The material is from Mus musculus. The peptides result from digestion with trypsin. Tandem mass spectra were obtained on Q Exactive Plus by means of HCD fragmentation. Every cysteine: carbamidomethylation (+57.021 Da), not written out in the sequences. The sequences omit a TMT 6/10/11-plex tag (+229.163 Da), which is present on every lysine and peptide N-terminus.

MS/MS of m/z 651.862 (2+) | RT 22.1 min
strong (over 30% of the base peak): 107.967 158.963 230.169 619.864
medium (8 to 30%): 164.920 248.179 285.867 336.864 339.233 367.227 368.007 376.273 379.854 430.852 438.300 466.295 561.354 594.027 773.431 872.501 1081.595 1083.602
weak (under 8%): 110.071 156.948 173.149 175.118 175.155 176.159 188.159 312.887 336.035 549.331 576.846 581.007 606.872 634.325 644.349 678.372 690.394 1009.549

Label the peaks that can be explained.
376.273 y1, 561.354 y3, 690.394 y4, 367.227 b1, 466.295 b2, 773.431 y5-CH4SO, 872.501 y6-CH4SO, 549.331 b3-CH4SO, 678.372 b4-CH4SO, 339.233 a1, 438.300 a2, 619.864 precursor-CH4SO++, 110.071 immonium H, 230.169 tag ion

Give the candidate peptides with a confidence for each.
HVM[Oxidation]EGQK
Confidence: near certain, 99%

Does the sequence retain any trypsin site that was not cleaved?
Missed sites: 0.

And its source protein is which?
Transcriptional regulator Kaiso (Zbtb33, Q8BN78), residues 406 to 412.

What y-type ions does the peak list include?
y1, y3 and y4.

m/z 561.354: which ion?
You are looking at y3 at m/z 561.354, which corresponds to the last 3 residues (GQK), charge 1+.